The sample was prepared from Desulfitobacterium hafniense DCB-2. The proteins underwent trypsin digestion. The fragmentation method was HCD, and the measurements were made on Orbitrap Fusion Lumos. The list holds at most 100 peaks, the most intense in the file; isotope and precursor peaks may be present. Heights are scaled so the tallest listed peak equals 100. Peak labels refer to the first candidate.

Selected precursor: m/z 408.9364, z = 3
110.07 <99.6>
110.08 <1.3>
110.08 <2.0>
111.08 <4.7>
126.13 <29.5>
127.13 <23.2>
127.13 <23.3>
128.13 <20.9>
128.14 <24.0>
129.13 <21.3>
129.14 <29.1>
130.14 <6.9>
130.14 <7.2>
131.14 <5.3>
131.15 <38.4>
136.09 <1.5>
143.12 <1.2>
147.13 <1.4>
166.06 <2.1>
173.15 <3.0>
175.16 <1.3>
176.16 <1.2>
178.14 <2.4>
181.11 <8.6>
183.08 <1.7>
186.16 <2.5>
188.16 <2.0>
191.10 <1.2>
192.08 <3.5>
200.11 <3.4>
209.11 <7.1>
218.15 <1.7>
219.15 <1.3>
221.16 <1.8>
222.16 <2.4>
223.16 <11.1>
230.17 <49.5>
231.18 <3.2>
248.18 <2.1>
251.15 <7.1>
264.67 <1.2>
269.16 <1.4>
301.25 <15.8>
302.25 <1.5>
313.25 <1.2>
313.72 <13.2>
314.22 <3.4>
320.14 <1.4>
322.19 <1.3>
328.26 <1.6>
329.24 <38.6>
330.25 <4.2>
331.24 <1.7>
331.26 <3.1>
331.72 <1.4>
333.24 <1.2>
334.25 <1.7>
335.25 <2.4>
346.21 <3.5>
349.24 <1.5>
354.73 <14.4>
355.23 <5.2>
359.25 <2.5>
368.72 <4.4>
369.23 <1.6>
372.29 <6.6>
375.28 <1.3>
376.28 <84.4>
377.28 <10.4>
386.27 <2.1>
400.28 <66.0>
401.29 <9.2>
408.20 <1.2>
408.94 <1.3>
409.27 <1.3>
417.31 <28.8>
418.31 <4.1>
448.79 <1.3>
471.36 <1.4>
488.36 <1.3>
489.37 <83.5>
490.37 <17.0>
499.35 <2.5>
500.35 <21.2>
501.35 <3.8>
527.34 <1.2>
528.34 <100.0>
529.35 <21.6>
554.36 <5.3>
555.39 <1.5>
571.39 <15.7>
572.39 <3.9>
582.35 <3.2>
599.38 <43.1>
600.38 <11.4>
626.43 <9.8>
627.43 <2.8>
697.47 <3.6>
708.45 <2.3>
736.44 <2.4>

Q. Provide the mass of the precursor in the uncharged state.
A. Evaluating 3 × (m/z − 1.00728) gives 1223.787 Da.

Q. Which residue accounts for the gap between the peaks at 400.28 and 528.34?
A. It works out to 128.06, which fits glutamine (Q) (residue mass 128.06).

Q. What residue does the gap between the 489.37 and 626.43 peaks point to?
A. The gap amounts to 137.06; the matching residue is histidine (H) at residue mass 137.06.

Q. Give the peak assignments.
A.
m/z 376.28: y1 +K[TMT6plex]
m/z 489.37: y2 +L
m/z 626.43: y3 +H
m/z 313.72: y3++
m/z 697.47: y4 +A
m/z 349.24: y4++
m/z 448.79: y6++ +AQ
m/z 329.24: b1 +[TMT6plex]-V
m/z 400.28: b2 +A
m/z 528.34: b3 +Q
m/z 599.38: b4 +A
m/z 736.44: b5 +H
m/z 368.72: b5++
m/z 359.25: y1-NH3
m/z 471.36: y2-H2O
m/z 582.35: b4-NH3
m/z 301.25: a1
m/z 372.29: a2
m/z 500.35: a3
m/z 571.39: a4
m/z 708.45: a5
m/z 408.94: p+++
m/z 181.11: internal AH-CO
m/z 200.11: internal AQ
m/z 209.11: internal AH
m/z 223.16: internal HL-CO
m/z 251.15: internal HL
m/z 322.19: internal AHL
m/z 408.20: internal AQAH
m/z 110.07: imm(H)
m/z 230.17: intact tag
m/z 126.13: tag reporter
m/z 127.13: tag reporter
m/z 127.13: tag reporter
m/z 128.13: tag reporter
m/z 128.14: tag reporter
m/z 129.13: tag reporter
m/z 129.14: tag reporter
m/z 130.14: tag reporter
m/z 130.14: tag reporter
m/z 131.14: tag reporter
m/z 131.15: tag reporter
m/z 111.08: imm(H) M+1
m/z 231.18: intact tag M+1
m/z 302.25: a1 M+1
m/z 314.22: y3++ M+1
m/z 330.25: b1 M+1
m/z 369.23: b5++ M+1
m/z 377.28: y1 M+1
m/z 401.29: b2 M+1
m/z 409.27: p+++ M+1
m/z 490.37: y2 M+1
m/z 501.35: a3 M+1
m/z 529.35: b3 M+1
m/z 572.39: a4 M+1
m/z 600.38: b4 M+1
m/z 627.43: y3 M+1

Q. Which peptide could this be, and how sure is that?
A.
1. [TMT6plex]-VAQAHLK[TMT6plex] (confidence 99%)